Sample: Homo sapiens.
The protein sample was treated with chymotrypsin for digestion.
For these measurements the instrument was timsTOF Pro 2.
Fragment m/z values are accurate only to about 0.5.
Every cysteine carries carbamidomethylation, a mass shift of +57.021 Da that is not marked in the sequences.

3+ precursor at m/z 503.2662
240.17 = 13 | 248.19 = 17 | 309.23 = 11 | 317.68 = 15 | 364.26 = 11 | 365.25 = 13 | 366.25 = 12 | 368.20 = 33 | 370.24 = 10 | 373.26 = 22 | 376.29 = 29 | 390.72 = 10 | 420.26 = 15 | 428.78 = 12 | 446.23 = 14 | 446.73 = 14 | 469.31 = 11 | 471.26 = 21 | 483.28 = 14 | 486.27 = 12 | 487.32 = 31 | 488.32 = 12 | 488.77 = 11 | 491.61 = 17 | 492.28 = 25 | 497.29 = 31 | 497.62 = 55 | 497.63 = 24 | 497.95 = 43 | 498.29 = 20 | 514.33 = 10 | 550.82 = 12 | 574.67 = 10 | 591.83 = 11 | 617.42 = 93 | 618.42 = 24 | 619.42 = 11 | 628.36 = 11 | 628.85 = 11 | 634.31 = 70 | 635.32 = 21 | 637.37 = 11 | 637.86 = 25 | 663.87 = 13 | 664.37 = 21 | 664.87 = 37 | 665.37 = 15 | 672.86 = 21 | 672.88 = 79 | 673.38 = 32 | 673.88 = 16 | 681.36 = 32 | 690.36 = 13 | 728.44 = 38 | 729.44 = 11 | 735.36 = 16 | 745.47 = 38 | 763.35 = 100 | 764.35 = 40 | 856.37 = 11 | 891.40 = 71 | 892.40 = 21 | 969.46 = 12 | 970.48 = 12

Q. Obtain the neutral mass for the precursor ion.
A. Applying (m/z − 1.00728) × 3 yields 1506.777 Da.

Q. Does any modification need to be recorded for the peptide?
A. No, none.

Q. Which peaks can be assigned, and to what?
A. 248.19 (y(2)), 317.68 (b(5)++), 376.29 (y(3)), 446.23 (b(7)++), 486.27 (y(4)-H2O or y(8)-H2O++), 497.62 (p-H2O+++), 617.42 (y(5)), 618.42 (y(5) isotope), 634.31 (b(5)), 635.32 (b(5) isotope), 637.37 (y(10)++), 672.88 (y(11)++), 681.36 (b(11)++), 745.47 (y(6)), 763.35 (b(6)), 764.35 (b(6) isotope), 891.40 (b(7)), 892.40 (b(7) isotope)

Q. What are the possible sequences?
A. YARQDEQLQKTK
Conf.: firm
Could also be: -

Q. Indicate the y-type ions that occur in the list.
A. y2, y3, y5, y6, y10 and y11.

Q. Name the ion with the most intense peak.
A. The peak at m/z 763.35 comes from b(6), that is, the first 6 residues (YARQDE), charge 1+.

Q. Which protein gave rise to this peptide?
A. Clathrin light chain A (CLTA, P09496), residues 147 to 158.

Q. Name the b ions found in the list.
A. b5, b6, b7 and b11.